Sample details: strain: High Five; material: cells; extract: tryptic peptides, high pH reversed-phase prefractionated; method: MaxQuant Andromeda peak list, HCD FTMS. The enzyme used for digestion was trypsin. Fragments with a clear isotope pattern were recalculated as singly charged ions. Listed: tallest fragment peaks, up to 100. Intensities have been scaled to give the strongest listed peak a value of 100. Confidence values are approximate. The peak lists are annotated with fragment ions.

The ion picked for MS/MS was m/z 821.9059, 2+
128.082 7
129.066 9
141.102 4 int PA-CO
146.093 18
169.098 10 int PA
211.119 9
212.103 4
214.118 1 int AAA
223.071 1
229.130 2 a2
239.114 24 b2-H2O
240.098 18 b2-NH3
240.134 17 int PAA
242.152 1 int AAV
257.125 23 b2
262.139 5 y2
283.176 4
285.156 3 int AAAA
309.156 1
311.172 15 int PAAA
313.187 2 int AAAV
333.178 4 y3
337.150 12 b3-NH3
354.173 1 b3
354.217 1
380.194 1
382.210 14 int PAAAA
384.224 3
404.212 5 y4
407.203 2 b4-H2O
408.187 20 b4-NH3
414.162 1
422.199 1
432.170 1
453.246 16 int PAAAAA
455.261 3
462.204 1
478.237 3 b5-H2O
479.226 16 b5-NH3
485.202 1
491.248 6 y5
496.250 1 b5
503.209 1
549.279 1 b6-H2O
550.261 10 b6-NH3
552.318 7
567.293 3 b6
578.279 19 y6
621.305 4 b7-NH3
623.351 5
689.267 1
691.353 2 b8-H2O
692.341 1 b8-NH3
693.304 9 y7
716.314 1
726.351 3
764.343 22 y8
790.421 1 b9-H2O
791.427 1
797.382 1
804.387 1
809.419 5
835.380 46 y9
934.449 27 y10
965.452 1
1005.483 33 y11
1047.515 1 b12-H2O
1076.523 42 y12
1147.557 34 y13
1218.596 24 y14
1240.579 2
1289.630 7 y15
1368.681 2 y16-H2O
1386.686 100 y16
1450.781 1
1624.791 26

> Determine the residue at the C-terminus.
Lysine, written K.

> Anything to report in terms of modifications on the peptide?
No.

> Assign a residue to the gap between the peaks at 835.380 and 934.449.
Observed difference: 99.069. Matching residue: valine (V). Residue mass: 99.068.

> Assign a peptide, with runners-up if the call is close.
QQPAAAAAVAADSSAADK
Confidence in the match: firm, 99%
Lower-ranked matches: n/a

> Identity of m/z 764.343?
The ion observed at m/z 764.343 is y8. It represents the last 8 residues (ADSSAADK), charge 1+.

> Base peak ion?
At m/z 1386.686: y16, corresponding to the last 16 residues (PAAAAAVAADSSAADK), charge 1+.